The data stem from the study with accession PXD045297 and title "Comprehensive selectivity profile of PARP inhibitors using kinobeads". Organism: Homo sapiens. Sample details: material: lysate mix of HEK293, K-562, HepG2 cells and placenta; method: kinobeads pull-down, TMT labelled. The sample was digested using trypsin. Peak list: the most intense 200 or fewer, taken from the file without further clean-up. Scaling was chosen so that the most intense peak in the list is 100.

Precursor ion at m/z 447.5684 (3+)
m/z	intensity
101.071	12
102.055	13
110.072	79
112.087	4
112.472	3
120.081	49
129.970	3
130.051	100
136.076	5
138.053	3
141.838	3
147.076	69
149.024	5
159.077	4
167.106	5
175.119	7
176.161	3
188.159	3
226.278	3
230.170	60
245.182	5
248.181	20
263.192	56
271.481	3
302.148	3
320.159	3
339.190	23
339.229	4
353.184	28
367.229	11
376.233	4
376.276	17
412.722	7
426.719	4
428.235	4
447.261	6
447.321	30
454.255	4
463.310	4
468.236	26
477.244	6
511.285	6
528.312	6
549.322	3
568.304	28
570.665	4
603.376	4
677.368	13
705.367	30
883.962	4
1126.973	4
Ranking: {"[+229.1629]-HSGGHFTAAVQ": "confident"}
PTMs: a TMT 6/10/11-plex tag on the N-terminus
Calculated mass: 1339.6836 Da
Intensity explained: 54%
From protein: Dual specificity tyrosine-phosphorylation-regulated kinase 1A (DYRK1A, Q13627)
Species: Homo sapiens
Observed mass: 1339.683 Da
Cleavage: one end was not made by the enzyme
Matched peaks: 101.071 (immonium Q) | 110.072 (immonium H) | 120.081 (immonium F) | 147.076 (y1) | 230.170 (whole tag) | 302.148 (FTA-H2O internal) | 320.159 (FTA internal) | 339.229 (a1) | 353.184 (b5^2+) | 367.229 (b1) | 426.719 (b6^2+) | 454.255 (b2) | 468.236 (b7-H2O^2+) | 477.244 (b7^2+) | 511.285 (b3) | 568.304 (b4) | 677.368 (a5) | 705.367 (b5)